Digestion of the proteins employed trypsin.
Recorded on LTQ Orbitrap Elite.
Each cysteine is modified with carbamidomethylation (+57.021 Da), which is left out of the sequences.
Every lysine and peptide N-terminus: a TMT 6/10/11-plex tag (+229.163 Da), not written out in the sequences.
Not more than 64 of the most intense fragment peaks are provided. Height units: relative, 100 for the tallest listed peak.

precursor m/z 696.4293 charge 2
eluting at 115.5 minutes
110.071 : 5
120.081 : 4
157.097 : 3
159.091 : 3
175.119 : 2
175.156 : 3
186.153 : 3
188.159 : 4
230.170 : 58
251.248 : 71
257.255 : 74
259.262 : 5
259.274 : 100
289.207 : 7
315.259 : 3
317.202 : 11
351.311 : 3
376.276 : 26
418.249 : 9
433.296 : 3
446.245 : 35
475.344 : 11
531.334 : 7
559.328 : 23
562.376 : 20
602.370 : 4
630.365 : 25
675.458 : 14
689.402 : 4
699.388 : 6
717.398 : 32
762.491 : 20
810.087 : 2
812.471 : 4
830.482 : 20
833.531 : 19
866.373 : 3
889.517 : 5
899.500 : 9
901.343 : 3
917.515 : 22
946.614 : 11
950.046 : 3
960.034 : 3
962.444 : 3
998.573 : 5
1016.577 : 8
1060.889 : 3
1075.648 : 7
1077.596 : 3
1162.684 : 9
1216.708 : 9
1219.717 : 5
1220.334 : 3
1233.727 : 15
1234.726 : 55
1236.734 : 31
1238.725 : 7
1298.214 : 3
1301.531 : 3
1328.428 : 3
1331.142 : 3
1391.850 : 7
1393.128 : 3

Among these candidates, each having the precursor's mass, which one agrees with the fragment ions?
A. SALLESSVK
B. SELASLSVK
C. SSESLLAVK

B
Matches (b and y ions) = 8 for A, 16 for B and 6 for C.

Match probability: 0.99
Labelled peaks: 230.170 = intact tag, 289.207 = a1, 317.202 = b1, 376.276 = y1, 418.249 = a2, 446.245 = b2, 475.344 = y2, 531.334 = a3, 559.328 = b3, 562.376 = y3, 602.370 = a4, 630.365 = b4, 675.458 = y4, 689.402 = a5, 699.388 = b5-H2O, 717.398 = b5, 762.491 = y5, 812.471 = b6-H2O, 830.482 = b6, 833.531 = y6, 889.517 = a7, 899.500 = b7-H2O, 917.515 = b7, 946.614 = y7, 998.573 = b8-H2O, 1016.577 = b8, 1075.648 = y8, 1391.850 = p